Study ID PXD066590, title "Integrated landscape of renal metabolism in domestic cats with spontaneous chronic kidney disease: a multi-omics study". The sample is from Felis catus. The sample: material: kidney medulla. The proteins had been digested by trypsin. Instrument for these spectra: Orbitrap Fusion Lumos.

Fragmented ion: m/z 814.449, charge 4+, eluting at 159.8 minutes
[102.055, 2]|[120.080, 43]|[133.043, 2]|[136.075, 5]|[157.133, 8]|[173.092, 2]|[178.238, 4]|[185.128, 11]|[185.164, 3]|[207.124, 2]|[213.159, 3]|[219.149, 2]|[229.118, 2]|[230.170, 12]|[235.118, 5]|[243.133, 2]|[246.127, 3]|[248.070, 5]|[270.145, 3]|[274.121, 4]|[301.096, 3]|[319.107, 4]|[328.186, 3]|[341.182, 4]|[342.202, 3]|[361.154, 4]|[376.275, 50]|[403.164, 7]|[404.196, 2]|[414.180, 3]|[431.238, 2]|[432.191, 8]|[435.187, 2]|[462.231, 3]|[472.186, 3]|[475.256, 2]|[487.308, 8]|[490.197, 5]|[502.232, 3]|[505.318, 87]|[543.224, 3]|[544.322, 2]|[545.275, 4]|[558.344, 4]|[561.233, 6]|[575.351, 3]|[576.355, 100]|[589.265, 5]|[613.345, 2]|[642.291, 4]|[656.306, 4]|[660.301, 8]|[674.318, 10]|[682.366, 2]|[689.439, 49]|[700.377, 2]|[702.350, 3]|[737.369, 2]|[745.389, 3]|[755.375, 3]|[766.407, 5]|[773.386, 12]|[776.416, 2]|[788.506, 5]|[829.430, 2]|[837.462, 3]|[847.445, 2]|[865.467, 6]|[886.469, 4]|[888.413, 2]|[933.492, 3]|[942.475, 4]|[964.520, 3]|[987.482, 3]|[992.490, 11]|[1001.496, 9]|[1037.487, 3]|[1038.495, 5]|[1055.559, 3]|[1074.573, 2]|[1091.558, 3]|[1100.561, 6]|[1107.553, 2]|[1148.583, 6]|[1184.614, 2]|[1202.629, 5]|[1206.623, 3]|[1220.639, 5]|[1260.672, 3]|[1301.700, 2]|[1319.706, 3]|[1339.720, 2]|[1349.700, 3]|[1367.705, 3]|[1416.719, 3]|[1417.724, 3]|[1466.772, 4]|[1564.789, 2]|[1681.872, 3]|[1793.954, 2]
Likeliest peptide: IASC(cam)LEVLDVFLNQPHPVLSSFVLAEK(tmt)
Estimated confidence: secure
Elemental formula: C147[13C]4H241N34[15N]O42S
Explained intensity: 74%
Backbone bonds with an ion: 13 of 26
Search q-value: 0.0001
Protein: Fatty acid synthase (FASN, A0ABI7YDG3)
Residues: 2243-2269
Residues whose order the peaks leave open: I1-A2, S3-C4, F11-F22
Peak identities: 102.055 E immonium; 120.080 F immonium; 133.043 C(cam) immonium; 157.133 a2; 185.128 b2; 185.164 internal-VL-CO; 207.124 internal-PH-CO; 213.159 internal-VL; 229.118 internal-EV; 230.170 tag ion; 235.118 internal-PH; 243.133 internal-LE; 246.127 internal-C(cam)L-CO; 248.070 internal-SC(cam); 274.121 internal-C(cam)L; 301.096 internal-ASC(cam)-H2O; 319.107 internal-ASC(cam); 328.186 internal-VLD; 342.202 internal-LEV; 361.154 internal-SC(cam)L; 376.275 y1; 403.164 internal-C(cam)LE; 404.196 a4; 414.180 b4-H2O; 431.238 internal-PHPV; 432.191 b4; 475.256 internal-LDVF; 487.308 y2-H2O; 490.197 internal-SC(cam)LE; 502.232 internal-C(cam)LEV; 505.318 y2; 544.322 internal-PHPVL; 545.275 b5; 558.344 y3-H2O; 576.355 y3; 656.306 b6-H2O; 674.318 b6; 689.439 y4; 745.389 a7; 755.375 b7-H2O; 773.386 b7; 788.506 y5; 886.469 b8; 1001.496 b9; 1100.561 b10; 1681.872 b15-H2O